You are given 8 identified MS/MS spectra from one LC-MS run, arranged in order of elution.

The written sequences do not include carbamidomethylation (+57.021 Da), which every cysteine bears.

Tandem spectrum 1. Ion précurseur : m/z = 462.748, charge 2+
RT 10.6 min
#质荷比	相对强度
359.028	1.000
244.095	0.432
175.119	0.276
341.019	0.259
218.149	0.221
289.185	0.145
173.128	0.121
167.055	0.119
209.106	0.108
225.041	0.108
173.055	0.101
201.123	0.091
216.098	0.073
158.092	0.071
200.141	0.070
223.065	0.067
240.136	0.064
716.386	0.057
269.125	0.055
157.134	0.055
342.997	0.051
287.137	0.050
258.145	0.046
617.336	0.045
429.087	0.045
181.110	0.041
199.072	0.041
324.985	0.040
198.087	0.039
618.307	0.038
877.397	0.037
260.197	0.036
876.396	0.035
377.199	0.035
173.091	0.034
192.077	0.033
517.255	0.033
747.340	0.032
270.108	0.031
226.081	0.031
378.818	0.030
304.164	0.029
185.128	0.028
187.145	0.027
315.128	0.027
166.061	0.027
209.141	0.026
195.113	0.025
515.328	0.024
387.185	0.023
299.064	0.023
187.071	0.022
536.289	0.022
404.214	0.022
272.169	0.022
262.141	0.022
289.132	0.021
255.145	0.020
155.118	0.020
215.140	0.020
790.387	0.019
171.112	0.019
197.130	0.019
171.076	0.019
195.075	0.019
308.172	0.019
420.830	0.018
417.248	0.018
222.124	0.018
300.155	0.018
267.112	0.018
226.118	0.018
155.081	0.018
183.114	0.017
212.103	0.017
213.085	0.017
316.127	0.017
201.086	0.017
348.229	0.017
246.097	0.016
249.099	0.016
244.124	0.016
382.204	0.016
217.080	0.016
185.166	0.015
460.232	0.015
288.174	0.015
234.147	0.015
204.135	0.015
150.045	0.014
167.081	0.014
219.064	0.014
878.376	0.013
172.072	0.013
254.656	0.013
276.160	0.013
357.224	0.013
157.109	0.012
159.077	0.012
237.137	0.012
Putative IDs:
- AHVAELER (0.90)
Elemental formula: C39H65N13O13 | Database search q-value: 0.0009 | Observed mass: 923.481 Da
Marked peaks: 157.109 y1-18, 158.092 y1-17, 175.119 y1, 181.110 a2, 209.106 b2, 287.137 y2-17, 300.155 y5-18(2+), 304.164 y2, 308.172 b3, 417.248 y3, 617.336 y5, 716.386 y6

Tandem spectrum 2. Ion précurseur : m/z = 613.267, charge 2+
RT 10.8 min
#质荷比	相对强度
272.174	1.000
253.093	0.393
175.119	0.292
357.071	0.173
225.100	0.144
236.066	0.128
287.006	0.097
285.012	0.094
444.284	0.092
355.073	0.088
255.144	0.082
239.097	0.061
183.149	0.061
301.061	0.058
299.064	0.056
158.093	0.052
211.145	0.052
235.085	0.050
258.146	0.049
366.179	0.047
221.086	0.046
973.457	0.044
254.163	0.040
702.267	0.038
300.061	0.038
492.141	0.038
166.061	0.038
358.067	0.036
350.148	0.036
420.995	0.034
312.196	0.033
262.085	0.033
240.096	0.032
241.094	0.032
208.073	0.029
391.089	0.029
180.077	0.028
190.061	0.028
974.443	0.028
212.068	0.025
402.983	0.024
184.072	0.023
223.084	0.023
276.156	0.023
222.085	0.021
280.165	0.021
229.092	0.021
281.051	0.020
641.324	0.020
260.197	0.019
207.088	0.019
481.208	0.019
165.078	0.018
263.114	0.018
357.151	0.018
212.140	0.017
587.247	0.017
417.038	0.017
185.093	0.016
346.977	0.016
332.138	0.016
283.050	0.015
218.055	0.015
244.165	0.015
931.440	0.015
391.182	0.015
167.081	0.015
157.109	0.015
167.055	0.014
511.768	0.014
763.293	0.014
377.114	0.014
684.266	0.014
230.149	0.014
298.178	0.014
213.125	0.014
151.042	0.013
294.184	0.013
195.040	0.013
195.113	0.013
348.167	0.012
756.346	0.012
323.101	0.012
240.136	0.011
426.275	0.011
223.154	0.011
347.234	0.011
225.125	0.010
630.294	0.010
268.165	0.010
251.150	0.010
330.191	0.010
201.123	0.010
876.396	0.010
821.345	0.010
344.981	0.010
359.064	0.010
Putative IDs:
- DHPLTCDDPR (0.98)
Elemental formula: C49H76N16O19S | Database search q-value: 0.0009 | Observed mass: 1224.519 Da
Marked peaks: 157.109 y1-18, 158.093 y1-17, 175.119 y1, 183.149 int PL-28, 211.145 int PL, 225.100 a2, 235.085 b2-18, 253.093 b2, 254.163 y2-18, 255.144 y2-17, 262.085 int TC, 272.174 y2, 294.184 int PLT-18, 312.196 int PLT, 332.138 b3-18, 350.148 b3, 377.114 int TCD, 492.141 int TCDD, 763.293 y6, 821.345 b7-18, 876.396 y7, 973.457 y8

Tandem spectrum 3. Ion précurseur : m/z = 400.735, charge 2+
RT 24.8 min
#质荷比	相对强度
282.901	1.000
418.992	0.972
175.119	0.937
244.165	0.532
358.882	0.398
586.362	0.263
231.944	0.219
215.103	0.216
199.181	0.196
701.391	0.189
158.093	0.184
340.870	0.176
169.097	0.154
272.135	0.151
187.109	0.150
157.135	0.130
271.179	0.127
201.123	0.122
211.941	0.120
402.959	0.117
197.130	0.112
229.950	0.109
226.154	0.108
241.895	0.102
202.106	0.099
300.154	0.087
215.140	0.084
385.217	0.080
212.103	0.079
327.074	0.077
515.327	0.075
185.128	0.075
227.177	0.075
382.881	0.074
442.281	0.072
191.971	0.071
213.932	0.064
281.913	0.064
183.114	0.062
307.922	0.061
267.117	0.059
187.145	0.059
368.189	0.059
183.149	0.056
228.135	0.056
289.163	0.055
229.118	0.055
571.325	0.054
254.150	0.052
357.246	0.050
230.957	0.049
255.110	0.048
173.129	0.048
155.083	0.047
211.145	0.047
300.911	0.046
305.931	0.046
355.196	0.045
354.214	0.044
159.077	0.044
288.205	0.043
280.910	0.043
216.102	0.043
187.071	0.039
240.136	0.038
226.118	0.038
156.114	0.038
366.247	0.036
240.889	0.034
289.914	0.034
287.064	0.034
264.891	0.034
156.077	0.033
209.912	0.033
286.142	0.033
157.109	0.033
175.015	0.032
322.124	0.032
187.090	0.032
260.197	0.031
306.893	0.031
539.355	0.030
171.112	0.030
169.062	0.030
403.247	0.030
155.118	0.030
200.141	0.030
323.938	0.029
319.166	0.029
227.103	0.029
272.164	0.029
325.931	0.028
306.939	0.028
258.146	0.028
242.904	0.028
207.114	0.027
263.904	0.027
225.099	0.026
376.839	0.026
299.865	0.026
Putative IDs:
- VDAILNR (0.95)
Elemental formula: C34H61N11O11 | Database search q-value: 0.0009 | Observed mass: 799.455 Da
Marked peaks: 157.109 y1-18, 158.093 y1-17, 175.119 y1, 187.109 a2, 215.103 b2, 258.146 a3, 272.135 y2-17, 286.142 b3, 289.163 y2, 300.154 int DAI, 385.217 y3-17, 515.327 y4, 586.362 y5, 701.391 y6

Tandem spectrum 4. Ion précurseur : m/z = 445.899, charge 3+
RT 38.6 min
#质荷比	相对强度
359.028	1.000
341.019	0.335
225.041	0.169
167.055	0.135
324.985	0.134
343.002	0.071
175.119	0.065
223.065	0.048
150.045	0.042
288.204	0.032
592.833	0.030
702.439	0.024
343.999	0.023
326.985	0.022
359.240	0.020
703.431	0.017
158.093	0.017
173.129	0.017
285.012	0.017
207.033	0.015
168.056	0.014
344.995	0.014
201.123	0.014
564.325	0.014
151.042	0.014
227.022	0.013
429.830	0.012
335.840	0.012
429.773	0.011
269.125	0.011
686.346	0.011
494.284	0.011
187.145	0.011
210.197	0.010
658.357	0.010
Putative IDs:
- SGGM(+15.99)ERPFVLAR (0.90)
Elemental formula: C57H94N18O17S | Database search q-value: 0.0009 | Observed mass: 1334.675 Da
Marked peaks: 158.093 y1-17, 175.119 y1, 359.240 y3, 429.773 y7(2+), 494.284 y8(2+), 702.439 y6

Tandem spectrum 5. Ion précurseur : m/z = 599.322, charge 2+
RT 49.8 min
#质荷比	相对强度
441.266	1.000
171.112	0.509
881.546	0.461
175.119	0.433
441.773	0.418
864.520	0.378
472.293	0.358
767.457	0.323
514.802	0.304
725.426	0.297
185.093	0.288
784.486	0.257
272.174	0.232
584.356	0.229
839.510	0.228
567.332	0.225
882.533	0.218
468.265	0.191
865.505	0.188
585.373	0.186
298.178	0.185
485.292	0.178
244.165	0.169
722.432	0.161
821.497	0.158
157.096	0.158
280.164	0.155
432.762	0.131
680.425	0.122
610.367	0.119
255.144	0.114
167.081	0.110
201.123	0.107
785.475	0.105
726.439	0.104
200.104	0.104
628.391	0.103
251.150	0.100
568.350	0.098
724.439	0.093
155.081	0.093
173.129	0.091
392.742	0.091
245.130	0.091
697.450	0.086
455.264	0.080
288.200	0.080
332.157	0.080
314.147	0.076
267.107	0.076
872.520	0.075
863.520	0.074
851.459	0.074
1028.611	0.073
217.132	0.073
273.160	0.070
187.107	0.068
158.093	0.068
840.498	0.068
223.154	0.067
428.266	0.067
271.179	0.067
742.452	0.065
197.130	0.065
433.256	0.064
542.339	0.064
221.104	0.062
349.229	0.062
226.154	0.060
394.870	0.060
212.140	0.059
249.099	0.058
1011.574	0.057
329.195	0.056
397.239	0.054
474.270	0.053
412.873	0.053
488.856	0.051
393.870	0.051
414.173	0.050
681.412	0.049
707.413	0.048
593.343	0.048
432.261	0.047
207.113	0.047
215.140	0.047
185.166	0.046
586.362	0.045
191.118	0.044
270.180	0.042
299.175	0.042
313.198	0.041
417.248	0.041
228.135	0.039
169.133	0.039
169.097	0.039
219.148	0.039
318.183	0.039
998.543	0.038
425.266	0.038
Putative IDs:
- AGAFEHLPSLR (0.90)
Elemental formula: C54H84N16O15 | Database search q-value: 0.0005 | Observed mass: 1196.629 Da
Marked peaks: 158.093 y1-17, 175.119 y1, 200.104 b3, 271.179 y2-17, 288.200 y2, 455.264 y4-17, 472.293 y4, 568.350 y5-17, 585.373 y5, 722.432 y6, 998.543 y8

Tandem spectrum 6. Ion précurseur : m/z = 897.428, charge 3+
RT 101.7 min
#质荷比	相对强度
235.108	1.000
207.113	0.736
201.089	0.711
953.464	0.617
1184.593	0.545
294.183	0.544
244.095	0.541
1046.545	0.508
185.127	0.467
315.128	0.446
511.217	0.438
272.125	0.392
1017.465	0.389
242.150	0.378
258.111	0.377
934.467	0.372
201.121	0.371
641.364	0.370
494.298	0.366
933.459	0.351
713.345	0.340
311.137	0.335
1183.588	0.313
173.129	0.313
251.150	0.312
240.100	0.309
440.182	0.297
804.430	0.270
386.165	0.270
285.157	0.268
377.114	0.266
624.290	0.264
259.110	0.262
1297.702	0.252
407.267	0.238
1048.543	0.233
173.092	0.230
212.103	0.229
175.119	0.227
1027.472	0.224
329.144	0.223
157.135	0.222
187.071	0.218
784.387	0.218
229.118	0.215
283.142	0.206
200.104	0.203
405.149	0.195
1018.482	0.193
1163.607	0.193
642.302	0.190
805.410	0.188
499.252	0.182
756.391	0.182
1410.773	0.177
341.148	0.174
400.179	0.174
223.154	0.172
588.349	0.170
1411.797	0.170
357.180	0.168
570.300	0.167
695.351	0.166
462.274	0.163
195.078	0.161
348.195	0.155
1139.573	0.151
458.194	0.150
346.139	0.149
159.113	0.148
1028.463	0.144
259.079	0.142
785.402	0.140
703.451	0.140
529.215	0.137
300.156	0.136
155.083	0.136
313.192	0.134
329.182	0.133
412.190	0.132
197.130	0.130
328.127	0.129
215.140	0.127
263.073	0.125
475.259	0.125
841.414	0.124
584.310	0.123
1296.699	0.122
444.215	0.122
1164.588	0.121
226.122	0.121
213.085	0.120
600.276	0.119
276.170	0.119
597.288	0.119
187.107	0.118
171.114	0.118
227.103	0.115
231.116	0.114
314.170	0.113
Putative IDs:
- EGAAEALAAGADIAEFSVGGM(+15.99)DFSLFK (0.99)
Elemental formula: C119H180N28O41S | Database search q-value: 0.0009 | Observed mass: 2689.262 Da
Marked peaks: 187.071 b2, 200.104 int GAA, 240.100 b3-18, 244.095 int GAD, 258.111 b3, 272.125 int AAE, 276.170 y2-18, 294.183 y2, 300.156 int ADI, 311.137 b4-18, 314.170 int EAL, 315.128 int AGAD, 329.144 b4, 348.195 int FSL, 357.180 int GADI, 377.114 int GGM(+15.99)D, 407.267 y3, 440.182 b5-18, 458.194 b5, 494.298 y4, 511.217 b6-18, 624.290 b7-18, 641.364 y5, 642.302 b7, 713.345 b8, 756.391 y6, 784.387 b9, 841.414 b10, 1017.465 y9, 1027.472 b12, 1139.573 y11-64

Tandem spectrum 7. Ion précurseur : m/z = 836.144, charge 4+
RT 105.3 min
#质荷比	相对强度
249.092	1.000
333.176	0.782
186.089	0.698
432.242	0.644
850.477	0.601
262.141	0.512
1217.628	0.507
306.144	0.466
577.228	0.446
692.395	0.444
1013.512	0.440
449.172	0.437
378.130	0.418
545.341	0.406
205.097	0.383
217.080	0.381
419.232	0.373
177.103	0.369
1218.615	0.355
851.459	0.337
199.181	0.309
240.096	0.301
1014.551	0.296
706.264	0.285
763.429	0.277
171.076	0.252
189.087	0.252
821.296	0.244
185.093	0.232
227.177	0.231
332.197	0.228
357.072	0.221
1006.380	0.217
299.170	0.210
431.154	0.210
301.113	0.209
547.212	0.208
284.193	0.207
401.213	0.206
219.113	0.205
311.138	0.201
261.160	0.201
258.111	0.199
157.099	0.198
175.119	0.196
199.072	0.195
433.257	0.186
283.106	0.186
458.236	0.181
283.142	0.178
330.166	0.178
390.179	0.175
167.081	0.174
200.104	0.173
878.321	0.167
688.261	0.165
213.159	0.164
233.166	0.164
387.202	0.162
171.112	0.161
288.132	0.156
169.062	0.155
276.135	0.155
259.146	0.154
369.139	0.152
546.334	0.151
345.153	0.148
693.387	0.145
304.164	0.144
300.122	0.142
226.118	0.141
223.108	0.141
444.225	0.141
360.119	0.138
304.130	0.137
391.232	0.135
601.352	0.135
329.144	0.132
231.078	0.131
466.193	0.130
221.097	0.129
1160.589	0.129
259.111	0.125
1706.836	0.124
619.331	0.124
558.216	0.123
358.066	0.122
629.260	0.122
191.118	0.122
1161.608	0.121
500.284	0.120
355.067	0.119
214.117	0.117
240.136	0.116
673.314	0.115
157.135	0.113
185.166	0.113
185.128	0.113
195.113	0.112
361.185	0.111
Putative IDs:
- M(+15.99)TEAQEDGQSTSELIGQFGVGFYSAFLVADK (0.99)
Elemental formula: C147H221N35O52S | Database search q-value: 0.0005 | Observed mass: 3340.547 Da
Marked peaks: 185.093 b2-64, 214.117 int GVG, 221.097 a2, 231.078 b2-18, 249.092 b2, 262.141 y2, 284.193 int LIG, 288.132 int SAF-18, 299.170 int IGQ, 301.113 int DGQ, 304.164 int FGV, 306.144 int SAF, 329.144 int EAQ, 330.166 int SEL, 332.197 int AFL, 333.176 y3, 360.119 b3-18, 361.185 int FGVG, 378.130 b3, 431.154 b4-18, 432.242 y4, 449.172 b4, 577.228 b5, 688.261 b6-18, 692.395 y6, 706.264 b6, 763.429 y7, 821.296 b7, 850.477 y8, 878.321 b8, 1006.380 b9, 1013.512 y9, 1160.589 y10, 1217.628 y11

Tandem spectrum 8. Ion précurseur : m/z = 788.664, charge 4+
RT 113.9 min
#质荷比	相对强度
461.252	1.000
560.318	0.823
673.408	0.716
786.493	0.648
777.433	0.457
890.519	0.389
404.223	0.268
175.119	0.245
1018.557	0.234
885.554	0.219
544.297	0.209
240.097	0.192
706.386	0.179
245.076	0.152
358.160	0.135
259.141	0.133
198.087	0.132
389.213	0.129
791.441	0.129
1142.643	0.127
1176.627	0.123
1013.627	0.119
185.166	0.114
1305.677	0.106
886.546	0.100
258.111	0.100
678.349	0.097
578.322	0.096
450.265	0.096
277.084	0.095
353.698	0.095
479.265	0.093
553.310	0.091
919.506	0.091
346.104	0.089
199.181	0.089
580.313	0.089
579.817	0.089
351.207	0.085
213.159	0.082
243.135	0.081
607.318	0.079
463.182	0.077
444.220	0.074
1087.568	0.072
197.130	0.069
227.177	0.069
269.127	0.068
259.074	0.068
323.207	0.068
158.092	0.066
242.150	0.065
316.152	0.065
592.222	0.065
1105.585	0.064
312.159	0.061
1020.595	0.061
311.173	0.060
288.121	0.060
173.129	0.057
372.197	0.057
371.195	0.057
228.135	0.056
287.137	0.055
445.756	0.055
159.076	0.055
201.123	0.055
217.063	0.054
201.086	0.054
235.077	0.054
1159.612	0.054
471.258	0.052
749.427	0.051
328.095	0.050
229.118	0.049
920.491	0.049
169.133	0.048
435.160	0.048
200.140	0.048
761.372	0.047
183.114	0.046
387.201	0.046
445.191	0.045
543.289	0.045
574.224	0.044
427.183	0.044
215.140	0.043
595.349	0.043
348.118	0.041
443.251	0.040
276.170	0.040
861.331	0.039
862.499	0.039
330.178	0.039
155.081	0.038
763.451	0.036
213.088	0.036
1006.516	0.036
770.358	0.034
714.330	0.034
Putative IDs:
- VPGPVQQALQSAEM(+15.99)SLDEIEQVILVGGATR (0.98)
Elemental formula: C135H227N37O47S | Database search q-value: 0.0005 | Observed mass: 3150.627 Da
Marked peaks: 155.081 int PG, 158.092 y1-17, 159.076 int SA, 169.133 a2, 173.129 int SL-28, 175.119 y1, 183.114 int SL-18, 185.166 int VI-28, 197.130 b2, 199.181 int IL-28, 200.140 int VQ-28, 201.086 int AE, 201.123 int SL, 213.159 int VI, 215.140 int EI-28, 217.063 int M(+15.99)S-18, 227.177 int IL, 228.135 int VQ, 229.118 int LD, 235.077 int M(+15.99)S, 240.097 int EQ-18, 242.150 int LQ, 243.135 int EI, 245.076 int DE, 258.111 int EQ, 259.074 int EM(+15.99)-18, 259.141 y2-17, 269.127 int QSA-18, 276.170 y2, 277.084 int EM(+15.99), 287.137 int QSA, 288.121 int SAE, 316.152 int SLD, 323.207 a4, 330.178 y3-17, 351.207 b4, 358.160 int LDE, 371.195 int IEQ, 387.201 y4-17, 404.223 y4, 444.220 y5-17, 445.191 int SLDE, 450.265 b5, 461.252 y5, 479.265 int PGPVQ, 543.289 y6-17, 560.318 y6, 578.322 b6, 607.318 int PGPVQQ, 673.408 y7, 706.386 b7, 749.427 a8, 777.433 b8, 786.493 y8, 885.554 y9, 890.519 b9, 1013.627 y10, 1018.557 b10, 1087.568 b11-18, 1105.585 b11, 1142.643 y11, 1159.612 b12-17, 1176.627 b12, 1305.677 b13

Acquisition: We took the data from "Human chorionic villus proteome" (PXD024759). The origin of the sample is Homo sapiens. Sample details: material: chorionic villus. The protein sample was treated with trypsin for digestion. The spectra were recorded on Q Exactive.